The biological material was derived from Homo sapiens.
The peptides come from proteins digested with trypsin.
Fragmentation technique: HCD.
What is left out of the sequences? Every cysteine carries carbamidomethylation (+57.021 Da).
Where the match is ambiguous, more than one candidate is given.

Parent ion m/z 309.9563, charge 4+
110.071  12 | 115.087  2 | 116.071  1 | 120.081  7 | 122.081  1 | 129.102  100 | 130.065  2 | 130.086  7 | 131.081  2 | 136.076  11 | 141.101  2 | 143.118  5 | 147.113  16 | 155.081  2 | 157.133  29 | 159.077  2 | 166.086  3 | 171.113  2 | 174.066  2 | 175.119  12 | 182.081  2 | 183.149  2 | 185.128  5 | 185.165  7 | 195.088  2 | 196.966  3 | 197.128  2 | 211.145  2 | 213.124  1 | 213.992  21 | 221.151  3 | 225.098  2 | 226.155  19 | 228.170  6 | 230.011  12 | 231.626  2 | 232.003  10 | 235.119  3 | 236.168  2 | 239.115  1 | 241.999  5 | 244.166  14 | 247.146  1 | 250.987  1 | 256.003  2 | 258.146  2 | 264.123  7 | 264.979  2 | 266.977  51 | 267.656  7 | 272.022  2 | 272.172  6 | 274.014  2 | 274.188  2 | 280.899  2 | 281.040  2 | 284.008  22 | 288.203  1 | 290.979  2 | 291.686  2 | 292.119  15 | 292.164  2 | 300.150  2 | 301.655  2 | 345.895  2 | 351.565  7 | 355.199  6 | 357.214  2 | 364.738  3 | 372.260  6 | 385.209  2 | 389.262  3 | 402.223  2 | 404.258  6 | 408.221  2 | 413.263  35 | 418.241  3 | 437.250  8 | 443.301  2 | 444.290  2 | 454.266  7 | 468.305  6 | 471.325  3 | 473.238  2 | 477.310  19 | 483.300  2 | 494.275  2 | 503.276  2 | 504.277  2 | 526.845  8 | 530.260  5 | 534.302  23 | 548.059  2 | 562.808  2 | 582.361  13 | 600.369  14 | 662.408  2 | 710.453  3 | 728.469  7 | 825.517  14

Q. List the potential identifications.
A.
- ALVKPKEVKPK: 99%

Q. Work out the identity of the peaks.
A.
- 129.102: y1-H2O+
- 130.086: y1-NH3+
- 147.113: y1+
- 157.133: a2+
- 185.128: b2+
- 226.155: y2-H2O+
- 236.168: y4++
- 244.166: y2+
- 291.686: y5-H2O++
- 351.565: y9+++
- 355.199: internal-PKE
- 357.214: internal-KEV
- 364.738: y6++
- 372.260: y3+
- 389.262: y10+++
- 404.258: y7-H2O++
- 413.263: y7++
- 454.266: internal-PKEV
- 468.305: y8-H2O++
- 471.325: y4+
- 477.310: y8++
- 526.845: y9++
- 582.361: y5-H2O+
- 600.369: y5+
- 710.453: y6-H2O+
- 728.469: y6+
- 825.517: y7+

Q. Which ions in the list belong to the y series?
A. y1, y2, y3, y4, y5, y6, y7, y8, y9 and y10.

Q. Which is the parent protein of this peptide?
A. Large ribosomal subunit protein eL29 (RPL29, P47914), residues 74 to 84.

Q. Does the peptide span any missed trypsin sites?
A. 1 (after K6).